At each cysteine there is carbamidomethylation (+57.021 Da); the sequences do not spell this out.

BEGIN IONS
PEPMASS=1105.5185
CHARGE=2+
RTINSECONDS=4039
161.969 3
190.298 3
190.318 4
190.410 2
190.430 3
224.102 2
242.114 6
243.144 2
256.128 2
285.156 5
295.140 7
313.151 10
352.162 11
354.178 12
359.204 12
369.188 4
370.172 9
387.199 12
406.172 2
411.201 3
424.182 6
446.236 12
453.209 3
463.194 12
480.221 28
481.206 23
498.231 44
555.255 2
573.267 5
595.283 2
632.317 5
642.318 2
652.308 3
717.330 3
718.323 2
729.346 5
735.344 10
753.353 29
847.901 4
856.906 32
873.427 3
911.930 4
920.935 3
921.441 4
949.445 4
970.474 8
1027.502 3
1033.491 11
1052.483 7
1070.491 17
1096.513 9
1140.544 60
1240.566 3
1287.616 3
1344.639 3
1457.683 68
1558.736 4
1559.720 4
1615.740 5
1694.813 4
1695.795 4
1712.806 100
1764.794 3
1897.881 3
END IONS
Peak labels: y3 +PSR 359.204, y4 +S 446.236, y5 +W 632.317, y8 +P[Oxidation]GA 873.427, y9 +P 970.474, y10 +G 1027.502, y11 +P[Oxidation] 1140.544, y12 +F 1287.616, y13 +G 1344.639, y14 +P[Oxidation] 1457.683, y14++ 729.346, y15 +T 1558.736, y16 +G 1615.740, y17 +P 1712.806, y17++ 856.906, y18++ +Q 920.935, y19 +G 1897.881, y19++ 949.445, y21++ +PA 1033.491, b3 +SGP 242.114, b4 +A 313.151, b5 +G 370.172, b6 +Q 498.231, b7 +P 595.283, b8 +G 652.308, b9 +T 753.353, b12 +P[Oxidation]GF 1070.491, b14 +P[Oxidation]G 1240.566, b19 1764.794, y17-H2O++ 847.901, y18-H2O++ 911.930, b3-H2O 224.102, b4-H2O 295.140, b5-H2O 352.162, b6-H2O 480.221, b6-NH3 481.206, b9-H2O 735.344, b12-H2O 1052.483, a4 285.156, p-H2O++ 1096.513, int(PGT) 256.128, int(PAGQ) 354.178, int(PGTP[Oxidation]GF) 573.267, y18++ iso1 921.441
Candidate peptides:
1. SGPAGQPGTP[Oxidation]GFP[Oxidation]GPP[Oxidation]GAWSPSR (medium, 75%)
Observed mass: 2209.022 Da

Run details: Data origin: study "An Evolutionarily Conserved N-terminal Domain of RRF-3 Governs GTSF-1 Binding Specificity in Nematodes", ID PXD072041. Species listed for the study: Caenorhabditis briggsae and Pristionchus pacificus. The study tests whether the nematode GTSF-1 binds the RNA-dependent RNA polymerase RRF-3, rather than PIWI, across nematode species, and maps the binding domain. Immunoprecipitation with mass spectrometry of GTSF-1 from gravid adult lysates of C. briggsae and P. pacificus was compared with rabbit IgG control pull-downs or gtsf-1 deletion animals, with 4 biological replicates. Sample details: material: whole animals (gravid adults); genotype: wild type; treatment: IgG control (rabbit IgG); time: adult; extract: immunoprecipitation. The protein sample was treated with trypsin for digestion. Precursors were fragmented using HCD; instrument: Q Exactive Plus.